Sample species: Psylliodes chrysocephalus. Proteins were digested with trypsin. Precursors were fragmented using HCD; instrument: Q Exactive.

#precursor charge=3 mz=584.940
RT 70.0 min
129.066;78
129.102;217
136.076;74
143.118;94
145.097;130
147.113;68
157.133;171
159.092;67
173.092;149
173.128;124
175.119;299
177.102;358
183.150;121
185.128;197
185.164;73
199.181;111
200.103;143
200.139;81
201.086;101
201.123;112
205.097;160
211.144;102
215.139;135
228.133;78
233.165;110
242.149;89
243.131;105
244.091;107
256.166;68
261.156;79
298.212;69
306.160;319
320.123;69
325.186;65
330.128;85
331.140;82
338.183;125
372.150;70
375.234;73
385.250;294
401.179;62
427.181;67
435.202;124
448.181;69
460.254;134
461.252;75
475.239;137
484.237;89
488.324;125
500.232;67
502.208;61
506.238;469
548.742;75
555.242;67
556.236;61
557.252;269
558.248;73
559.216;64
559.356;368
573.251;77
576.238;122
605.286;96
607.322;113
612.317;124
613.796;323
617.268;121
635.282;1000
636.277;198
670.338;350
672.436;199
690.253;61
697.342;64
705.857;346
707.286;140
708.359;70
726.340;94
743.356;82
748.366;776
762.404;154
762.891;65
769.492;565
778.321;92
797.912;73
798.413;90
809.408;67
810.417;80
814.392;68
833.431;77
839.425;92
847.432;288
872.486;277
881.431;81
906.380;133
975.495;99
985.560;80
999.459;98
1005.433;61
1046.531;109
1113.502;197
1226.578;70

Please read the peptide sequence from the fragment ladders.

The 3+ precursor ion, m/z 584.940, has neutral mass 1751.798 Da.

y-ion ladder, read starting at the C-terminus, from H2O plus a proton (19.018):
y1 175.119: +156.101 = R
y2 306.160: +131.041 = M
y3 435.202: +129.042 = E
y4 506.238: +71.036 = A
y5 635.282: +129.044 = E
y6 748.366: +113.084 = L/I
y7 847.432: +99.066 = V
y8 975.495: +128.063 = Q
y9 1046.531: +71.036 = A
Mass difference, last y ion to MH+: 706.27 = a gap of unknown composition

b ions, from the N-terminus, starting at a proton (1.007):
b2 205.097: +204.090 = a gap that could be F + G
b3 320.123: +115.026 = D
b4 448.181: +128.058 = Q
b5 576.238: +128.057 = Q
b6 707.286: +131.048 = M
b7 778.321: +71.035 = A
b8 906.380: +128.059 = Q
b9 1005.433: +99.053 = V

Result: (204.090 Da)DQQMAQVLEAEMR, incomplete where a mass is shown. Any L could be I.

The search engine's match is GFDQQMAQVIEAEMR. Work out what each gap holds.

GF accounts for the 204.090 gap (calc. 204.090).
Total: 1751.797 Da calculated, 1751.798 Da from the precursor.

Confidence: very strong
Assignments: y1 +R (175.119), y2 +M (306.160), y3 +E (435.202), y4 +A (506.238), y5 +E (635.282), y6 +I (748.366), y7 +V (847.432), y8 +Q (975.495), y9 +A (1046.531), b2 +GF (205.097), b3 +D (320.123), b4 +Q (448.181), b5 +Q (576.238), b6 +M (707.286), b7 +A (778.321), b8 +Q (906.380), b9 +V (1005.433), y5-18 (617.268), b5-17 (559.216), b6-17 (690.253), a2 (177.102), int(EAE) (330.128), int(DQQ) (372.150)